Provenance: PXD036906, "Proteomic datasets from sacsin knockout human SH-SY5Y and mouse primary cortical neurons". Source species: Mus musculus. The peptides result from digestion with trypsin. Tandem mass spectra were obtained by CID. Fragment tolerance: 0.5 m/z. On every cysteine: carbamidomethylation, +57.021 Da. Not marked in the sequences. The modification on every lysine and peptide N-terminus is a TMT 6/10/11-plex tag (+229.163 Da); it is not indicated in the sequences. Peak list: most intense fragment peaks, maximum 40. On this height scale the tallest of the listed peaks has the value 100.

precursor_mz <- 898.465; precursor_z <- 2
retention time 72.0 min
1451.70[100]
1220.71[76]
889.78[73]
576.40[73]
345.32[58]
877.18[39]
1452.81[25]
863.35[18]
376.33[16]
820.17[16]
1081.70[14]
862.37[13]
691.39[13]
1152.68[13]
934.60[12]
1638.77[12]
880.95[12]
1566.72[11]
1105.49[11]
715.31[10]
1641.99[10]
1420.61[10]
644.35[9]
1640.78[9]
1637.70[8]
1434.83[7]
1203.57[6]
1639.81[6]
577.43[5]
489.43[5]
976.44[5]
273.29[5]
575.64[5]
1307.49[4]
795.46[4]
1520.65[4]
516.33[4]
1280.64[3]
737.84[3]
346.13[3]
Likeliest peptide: N(+0.98)GNQAFNEDSLK
Posterior probability: 95%
PTMs: deamidation on N1
Molecular formula: C71[13C]8H124N18[15N]2O27
Theoretical neutral mass: 1794.9154 Da
Cleavages seen: 10 of 11
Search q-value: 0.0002
From protein: Ragulator complex protein LAMTOR2 (Lamtor2, Q9JHS3)
Matched peaks:
1451.70[100] [y11]
1220.71[76] [b9]
889.78[73] [precursor-H2O²⁺]
576.40[73] [y3]
345.32[58] [b1]
877.18[39] [?]
1452.81[25] [y11 isotope]
863.35[18] [?]
376.33[16] [y1]
820.17[16] [y5]
1081.70[14] [y7]
862.37[13] [b6]
691.39[13] [y4]
1152.68[13] [y8]
934.60[12] [y6]
1638.77[12] [?]
880.95[12] [?]
1566.72[11] [?]
1105.49[11] [b8]
715.31[10] [b5]
1641.99[10] [?]
1420.61[10] [b11]
644.35[9] [b4]
1640.78[9] [?]
1637.70[8] [?]
1434.83[7] [y11-NH3]
1203.57[6] [b9-NH3]
1639.81[6] [?]
577.43[5] [y3 isotope]
489.43[5] [y2]
976.44[5] [b7]
273.29[5] [?]
575.64[5] [?]
1307.49[4] [b10]
795.46[4] [?]
1520.65[4] [?]
516.33[4] [b3]
1280.64[3] [y9]
737.84[3] [?]
346.13[3] [?]